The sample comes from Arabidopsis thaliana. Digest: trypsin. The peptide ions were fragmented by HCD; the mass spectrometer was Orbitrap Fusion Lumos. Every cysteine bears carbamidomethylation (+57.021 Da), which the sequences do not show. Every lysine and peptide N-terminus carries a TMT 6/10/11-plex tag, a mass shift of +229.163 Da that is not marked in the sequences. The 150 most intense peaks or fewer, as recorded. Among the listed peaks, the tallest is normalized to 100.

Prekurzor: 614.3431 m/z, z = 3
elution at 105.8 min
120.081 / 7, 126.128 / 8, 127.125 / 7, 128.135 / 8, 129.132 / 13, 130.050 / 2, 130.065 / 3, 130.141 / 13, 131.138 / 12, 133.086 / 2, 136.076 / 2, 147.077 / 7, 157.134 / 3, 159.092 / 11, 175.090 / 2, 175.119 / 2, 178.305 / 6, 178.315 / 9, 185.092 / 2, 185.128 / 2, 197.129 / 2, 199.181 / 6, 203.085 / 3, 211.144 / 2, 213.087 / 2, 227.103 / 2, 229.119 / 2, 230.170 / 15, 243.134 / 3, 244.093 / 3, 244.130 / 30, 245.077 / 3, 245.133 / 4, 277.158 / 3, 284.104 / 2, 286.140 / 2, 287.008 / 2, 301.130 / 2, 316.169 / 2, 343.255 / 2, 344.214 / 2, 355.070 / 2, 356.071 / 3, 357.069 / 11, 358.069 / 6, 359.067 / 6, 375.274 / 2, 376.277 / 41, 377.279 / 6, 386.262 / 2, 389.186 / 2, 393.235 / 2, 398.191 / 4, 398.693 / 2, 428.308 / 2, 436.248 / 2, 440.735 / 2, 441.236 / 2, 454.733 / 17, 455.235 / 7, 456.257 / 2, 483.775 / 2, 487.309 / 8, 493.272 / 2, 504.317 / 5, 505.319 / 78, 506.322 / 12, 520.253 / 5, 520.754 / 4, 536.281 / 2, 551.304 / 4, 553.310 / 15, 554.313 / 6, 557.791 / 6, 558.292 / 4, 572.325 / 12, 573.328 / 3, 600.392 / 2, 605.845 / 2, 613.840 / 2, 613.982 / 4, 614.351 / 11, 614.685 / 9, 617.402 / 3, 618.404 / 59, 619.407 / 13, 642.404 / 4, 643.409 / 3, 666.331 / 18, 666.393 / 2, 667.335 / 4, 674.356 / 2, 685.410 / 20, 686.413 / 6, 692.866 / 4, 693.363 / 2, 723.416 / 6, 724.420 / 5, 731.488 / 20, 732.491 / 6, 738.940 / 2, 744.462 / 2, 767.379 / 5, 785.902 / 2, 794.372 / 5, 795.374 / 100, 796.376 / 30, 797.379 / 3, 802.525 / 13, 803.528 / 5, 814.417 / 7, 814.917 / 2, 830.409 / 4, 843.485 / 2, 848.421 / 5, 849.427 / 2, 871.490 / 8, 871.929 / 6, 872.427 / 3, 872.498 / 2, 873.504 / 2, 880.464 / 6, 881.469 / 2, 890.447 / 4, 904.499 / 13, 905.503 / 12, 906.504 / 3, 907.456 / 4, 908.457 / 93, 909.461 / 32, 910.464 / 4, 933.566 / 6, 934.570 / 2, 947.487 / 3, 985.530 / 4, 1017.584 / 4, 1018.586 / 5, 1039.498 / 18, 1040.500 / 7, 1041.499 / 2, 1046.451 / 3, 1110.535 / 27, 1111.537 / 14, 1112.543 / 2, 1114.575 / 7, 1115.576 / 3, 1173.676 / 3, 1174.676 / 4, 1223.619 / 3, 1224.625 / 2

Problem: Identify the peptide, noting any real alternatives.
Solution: YSADEIMALLEK (99%)

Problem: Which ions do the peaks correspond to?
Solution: 795.374 b5; 908.457 b6; 505.319 y2; 618.404 y3; 376.277 y1; 909.461 b6 iso1; 796.376 b5 iso1; 1110.535 b8; 731.488 y4; 666.331 b4; 1039.498 b7; 230.170 whole tag; 1111.537 b8 iso1; 129.132 reporter; 802.525 y5; 619.407 y3 iso1; 130.141 reporter; 131.138 reporter; 506.322 y2 iso1; 487.309 y2-H2O; 126.128 reporter; 128.135 reporter; 1040.500 b7 iso1; 127.125 reporter; 377.279 y1 iso1; 880.464 a6; 732.491 y4 iso1; 933.566 y6; 803.528 y5 iso1; 767.379 a5; 551.304 b3; 890.447 b6-H2O; 910.464 b6 iso2; 667.335 b4 iso1; 245.133 internal IM; 157.134 internal AL-CO; 797.379 b5 iso2; 203.085 internal MA; 245.077 internal DE; 1223.619 b9; 243.134 internal EI; 1112.543 b8 iso2; 185.128 internal AL; 175.090 internal MA-CO; 881.469 a6 iso1; 1041.499 b7 iso2; 393.235 b1; 1224.625 b9 iso1; 600.392 y3-H2O; 316.169 internal IMA; 934.570 y6 iso1; 136.076 imm Y

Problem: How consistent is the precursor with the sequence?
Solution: The calculated m/z equals 614.3425; accordingly, the error equals +0.9 ppm.

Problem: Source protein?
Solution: DNA replication licensing factor MCM3 (MCM3, Q9FL33), residues 748 to 759; the same sequence is also encoded elsewhere (other genes: 2).

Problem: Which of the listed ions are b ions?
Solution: b1, b3, b4, b5, b6, b7, b8 and b9.

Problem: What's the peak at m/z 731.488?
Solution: The ion y4 gives the peak at m/z 731.488; it corresponds to the last 4 residues (LLEK), charge 1+.